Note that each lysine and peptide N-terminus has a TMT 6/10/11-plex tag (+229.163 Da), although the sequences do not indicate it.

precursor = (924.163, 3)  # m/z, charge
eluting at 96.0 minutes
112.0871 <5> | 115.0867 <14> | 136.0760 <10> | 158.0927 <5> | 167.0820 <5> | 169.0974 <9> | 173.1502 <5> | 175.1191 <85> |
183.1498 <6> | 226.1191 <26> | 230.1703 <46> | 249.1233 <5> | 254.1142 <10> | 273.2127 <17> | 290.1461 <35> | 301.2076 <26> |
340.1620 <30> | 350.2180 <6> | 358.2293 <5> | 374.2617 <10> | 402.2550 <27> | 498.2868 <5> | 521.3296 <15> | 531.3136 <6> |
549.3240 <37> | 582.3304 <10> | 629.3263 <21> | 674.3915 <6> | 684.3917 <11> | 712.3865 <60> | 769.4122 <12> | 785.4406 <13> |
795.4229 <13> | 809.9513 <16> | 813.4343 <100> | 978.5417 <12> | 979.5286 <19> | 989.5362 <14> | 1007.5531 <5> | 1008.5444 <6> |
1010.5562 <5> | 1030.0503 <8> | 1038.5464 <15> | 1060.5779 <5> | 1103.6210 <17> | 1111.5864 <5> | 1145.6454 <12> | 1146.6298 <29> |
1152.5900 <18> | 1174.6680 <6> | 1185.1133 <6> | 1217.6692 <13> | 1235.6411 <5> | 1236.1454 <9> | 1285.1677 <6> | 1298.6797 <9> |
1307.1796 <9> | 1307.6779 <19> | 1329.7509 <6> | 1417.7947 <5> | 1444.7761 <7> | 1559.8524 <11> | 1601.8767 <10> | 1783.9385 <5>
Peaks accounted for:
mz,ion
813.4343,b5+
175.1191,y1+
712.3865,b4+
230.1703,intact tag
549.3240,b3+
290.1461,y2+
340.1620,int(PQN)
1146.6298,y10-NH3+
402.2550,b2+
301.2076,b1+
226.1191,int(PQ)
629.3263,y5+
979.5286,y18++
1152.5900,b8+
273.2127,a1+
809.9513,y15++
521.3296,a3+
1038.5464,b7+
785.4406,a5+
1217.6692,y11-NH3+
795.4229,b5-H2O+
978.5417,y8-NH3+
1145.6454,y10-H2O+
684.3917,a4+
136.0760,imm. Y
1601.8767,y15-NH3+
582.3304,y10++
374.2617,a2+
1236.1454,y22++ iso1
1298.6797,b22++
169.0974,int(AP)
1030.0503,y19++
1185.1133,y21++
674.3915,y12++
531.3136,b3-H2O+
249.1233,int(TF)
112.0871,imm. R-NH3
498.2868,y8++
1235.6411,y22++
1010.5562,a7+
1111.5864,y20++
158.0927,y1-NH3+
Candidate peptides: {"ATFYTPQNPSSLAPAPLRPLEDR": 0.99}
Formula: C122[13C]4H197N32[15N]O37 | Matched intensity: 82% | Backbone bonds with an ion: 13 of 22 | Protein's organism: Homo sapiens

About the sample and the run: Taxon: Homo sapiens. Sample conditions: strain: HUDEP2; material: cells; mixed conditions: wild type and HBB knockout. Proteins were cut into peptides with trypsin. The mass spectrometer used was LTQ Orbitrap, with HCD as the fragmentation method.